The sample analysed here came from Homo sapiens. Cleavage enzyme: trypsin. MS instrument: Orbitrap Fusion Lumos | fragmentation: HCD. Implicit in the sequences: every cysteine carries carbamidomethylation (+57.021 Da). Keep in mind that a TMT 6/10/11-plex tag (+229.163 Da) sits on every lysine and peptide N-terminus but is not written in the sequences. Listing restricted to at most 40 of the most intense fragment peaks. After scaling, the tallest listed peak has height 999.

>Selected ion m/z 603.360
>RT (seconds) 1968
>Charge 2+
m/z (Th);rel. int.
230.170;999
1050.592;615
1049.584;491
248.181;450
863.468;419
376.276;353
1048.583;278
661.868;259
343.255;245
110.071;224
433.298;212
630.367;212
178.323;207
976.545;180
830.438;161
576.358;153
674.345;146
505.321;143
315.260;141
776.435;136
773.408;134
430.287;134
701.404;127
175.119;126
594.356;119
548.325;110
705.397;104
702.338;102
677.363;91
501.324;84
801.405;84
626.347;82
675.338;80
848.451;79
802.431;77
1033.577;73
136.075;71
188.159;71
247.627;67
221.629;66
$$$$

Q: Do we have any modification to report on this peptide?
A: No.

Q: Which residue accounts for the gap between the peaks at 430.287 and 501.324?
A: The peaks are 71.037 apart, matching alanine (A) with residue mass 71.037.

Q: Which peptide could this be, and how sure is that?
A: LSAEAEK
Match probability: 0.99

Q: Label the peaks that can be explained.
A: 376.28 y1+, 505.32 y2+, 576.36 y3+, 705.40 y4+, 776.44 y5+, 863.47 y6+, 343.26 b1+, 430.29 b2+, 501.32 b3+, 630.37 b4+, 701.40 b5+, 315.26 a1+, 594.36 prec-H2O++, 230.17 cleaved tag

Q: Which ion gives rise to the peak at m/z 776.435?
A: m/z 776.435 is identified as y5+, representing the last 5 residues (AEAEK), charge 1+.